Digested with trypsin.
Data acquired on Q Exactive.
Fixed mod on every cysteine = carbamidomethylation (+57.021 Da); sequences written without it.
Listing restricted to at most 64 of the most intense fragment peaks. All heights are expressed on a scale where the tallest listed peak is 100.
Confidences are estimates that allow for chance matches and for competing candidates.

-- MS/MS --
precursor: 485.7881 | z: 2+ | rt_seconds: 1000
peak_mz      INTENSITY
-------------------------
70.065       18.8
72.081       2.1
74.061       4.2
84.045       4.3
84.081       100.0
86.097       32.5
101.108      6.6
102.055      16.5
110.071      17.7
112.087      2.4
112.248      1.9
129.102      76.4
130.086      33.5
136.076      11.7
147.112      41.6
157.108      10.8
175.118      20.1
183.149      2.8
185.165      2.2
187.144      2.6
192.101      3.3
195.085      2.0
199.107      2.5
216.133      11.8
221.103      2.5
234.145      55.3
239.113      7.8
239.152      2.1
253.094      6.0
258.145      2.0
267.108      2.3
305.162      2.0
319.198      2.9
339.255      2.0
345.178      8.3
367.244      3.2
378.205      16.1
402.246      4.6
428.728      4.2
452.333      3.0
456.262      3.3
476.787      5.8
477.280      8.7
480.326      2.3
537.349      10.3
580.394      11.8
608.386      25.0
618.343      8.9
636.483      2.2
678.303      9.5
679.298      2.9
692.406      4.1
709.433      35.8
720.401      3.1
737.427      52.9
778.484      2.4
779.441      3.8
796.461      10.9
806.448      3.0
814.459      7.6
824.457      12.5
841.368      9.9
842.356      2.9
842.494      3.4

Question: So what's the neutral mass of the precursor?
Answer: Take the m/z, subtract 1.00728, multiply what remains by 2, and you get 969.562 Da.

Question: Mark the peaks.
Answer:
147.112 y1 +K
234.145 y2 +S
814.459 y8
367.244 b3 +RPI
480.326 b4 +I
537.349 b5 +G
608.386 b6 +A
737.427 b7 +E
824.457 b8 +S
129.102 y1-H2O
130.086 y1-NH3
216.133 y2-H2O
345.178 y3-H2O
796.461 y8-H2O
720.401 b7-NH3
806.448 b8-H2O
452.333 a4
580.394 a6
709.433 a7
70.065 imm P
84.045 imm E-H2O
84.081 imm K-NH3
86.097 imm L/I
101.108 imm K
102.055 imm E
112.087 imm R-NH3

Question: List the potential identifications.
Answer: RPIIGAESK
Probability correct: 99%
Other contenders: none

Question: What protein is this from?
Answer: Fibronectin type-III domain-containing protein (MEDL_14975, A0A8S3R119), residues 405 to 413.